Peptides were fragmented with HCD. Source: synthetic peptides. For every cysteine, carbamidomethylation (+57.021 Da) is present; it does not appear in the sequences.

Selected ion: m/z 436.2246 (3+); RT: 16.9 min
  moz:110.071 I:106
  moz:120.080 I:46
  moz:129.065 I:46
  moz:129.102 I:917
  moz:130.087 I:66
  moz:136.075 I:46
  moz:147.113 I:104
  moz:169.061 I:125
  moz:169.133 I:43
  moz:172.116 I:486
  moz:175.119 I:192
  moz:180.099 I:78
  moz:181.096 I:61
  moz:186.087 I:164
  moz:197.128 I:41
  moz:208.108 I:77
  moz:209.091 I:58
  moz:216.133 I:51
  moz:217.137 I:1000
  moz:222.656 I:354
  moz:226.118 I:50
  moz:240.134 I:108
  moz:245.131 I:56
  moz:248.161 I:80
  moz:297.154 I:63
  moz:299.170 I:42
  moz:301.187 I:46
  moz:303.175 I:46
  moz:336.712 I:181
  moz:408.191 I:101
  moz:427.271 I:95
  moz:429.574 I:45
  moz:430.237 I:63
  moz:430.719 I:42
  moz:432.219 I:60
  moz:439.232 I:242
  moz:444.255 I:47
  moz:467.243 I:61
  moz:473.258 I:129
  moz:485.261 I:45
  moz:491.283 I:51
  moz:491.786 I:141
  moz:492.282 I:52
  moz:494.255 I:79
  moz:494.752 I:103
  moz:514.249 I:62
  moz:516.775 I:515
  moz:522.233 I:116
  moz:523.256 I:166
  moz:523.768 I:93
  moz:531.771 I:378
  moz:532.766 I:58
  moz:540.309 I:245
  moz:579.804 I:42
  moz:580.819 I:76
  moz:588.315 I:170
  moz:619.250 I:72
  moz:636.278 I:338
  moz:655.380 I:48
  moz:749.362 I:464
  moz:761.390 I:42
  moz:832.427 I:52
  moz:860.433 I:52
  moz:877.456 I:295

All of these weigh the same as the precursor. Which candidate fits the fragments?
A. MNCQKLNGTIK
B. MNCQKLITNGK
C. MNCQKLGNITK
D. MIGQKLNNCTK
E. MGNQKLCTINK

Select D (MIGQKLNNCTK). b and y ion matches: 2 for A, 2 for B, 3 for C, 11 for D and 3 for E.

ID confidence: 99%
Explained peaks:
mz,ion
217.137,a(2)
129.102,y(1)-H2O
749.362,y(6)
531.771,y(9)++
636.278,y(5)
877.456,y(7)
439.232,y(7)++
588.315,y(10)++
523.256,y(9)-NH3++
186.087,GQ internal
522.233,y(4)
147.113,y(1)
494.752,y(8)-NH3++
408.191,y(3)
248.161,y(2)
494.255,y(8)-H2O++
619.250,y(5)-NH3
130.087,y(1)-NH3
245.131,b(2)
860.433,y(7)-NH3
299.170,IGQ internal
579.804,y(10)-NH3++
430.719,y(7)-NH3++